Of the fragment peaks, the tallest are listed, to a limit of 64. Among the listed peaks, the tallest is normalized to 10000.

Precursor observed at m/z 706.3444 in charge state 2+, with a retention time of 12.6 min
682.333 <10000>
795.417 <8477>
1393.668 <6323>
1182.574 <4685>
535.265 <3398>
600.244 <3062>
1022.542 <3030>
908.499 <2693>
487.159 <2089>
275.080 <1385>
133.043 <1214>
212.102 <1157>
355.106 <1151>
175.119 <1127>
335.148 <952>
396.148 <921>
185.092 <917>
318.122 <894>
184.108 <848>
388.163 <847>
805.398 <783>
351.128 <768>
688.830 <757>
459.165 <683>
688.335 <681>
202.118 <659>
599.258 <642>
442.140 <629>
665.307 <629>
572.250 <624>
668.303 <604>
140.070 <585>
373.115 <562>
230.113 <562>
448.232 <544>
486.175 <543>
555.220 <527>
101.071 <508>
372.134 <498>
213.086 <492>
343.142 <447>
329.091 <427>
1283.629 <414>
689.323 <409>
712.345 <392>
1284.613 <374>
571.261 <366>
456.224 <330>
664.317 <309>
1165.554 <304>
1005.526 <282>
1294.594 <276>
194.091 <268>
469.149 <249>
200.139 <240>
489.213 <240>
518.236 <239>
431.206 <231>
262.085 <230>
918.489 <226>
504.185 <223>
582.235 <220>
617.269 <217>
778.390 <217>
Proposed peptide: QTC[Carbamidomethyl]NLIFSLC[Carbamidomethyl]R (0.99)
PTMs: carbamidomethylation on C3 and carbamidomethylation on C10
Calculated monoisotopic mass: 1410.6748 Da
Error: -0.4 ppm
Intensity explained: 72%
Bonds covered: 10 of 10
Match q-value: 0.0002
Neutral mass: 1410.674 Da
Residues the ladder does not order: none
Peak assignments: 175.119 [y1]; 335.148 [y2]; 448.232 [y3]; 535.265 [y4]; 682.333 [y5]; 795.417 [y6]; 908.499 [y7]; 1022.542 [y8]; 1182.574 [y9]; 1283.629 [y10]; 230.113 [b2]; 504.185 [b4]; 617.269 [b5]; 318.122 [y2-NH3]; 431.206 [y3-NH3]; 518.236 [y4-NH3]; 664.317 [y5-H2O]; 665.307 [y5-NH3]; 778.390 [y6-NH3]; 1165.554 [y9-NH3]; 212.102 [b2-H2O]; 213.086 [b2-NH3]; 372.134 [b3-H2O]; 373.115 [b3-NH3]; 486.175 [b4-H2O]; 487.159 [b4-NH3]; 599.258 [b5-H2O]; 600.244 [b5-NH3]; 712.345 [b6-H2O]; 101.071 [a1]; 202.118 [a2]; 262.085 [internal-TC[Carbamidomethyl]]; 275.080 [internal-C[Carbamidomethyl]N]; 388.163 [internal-C[Carbamidomethyl]NL]; 489.213 [internal-TC[Carbamidomethyl]NL]; 133.043 [imm. C(cam)]

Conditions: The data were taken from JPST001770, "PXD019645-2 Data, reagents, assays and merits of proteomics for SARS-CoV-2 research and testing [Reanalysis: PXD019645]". Proteins were subjected to digestion with trypsin. MS instrument: Orbitrap Fusion Lumos.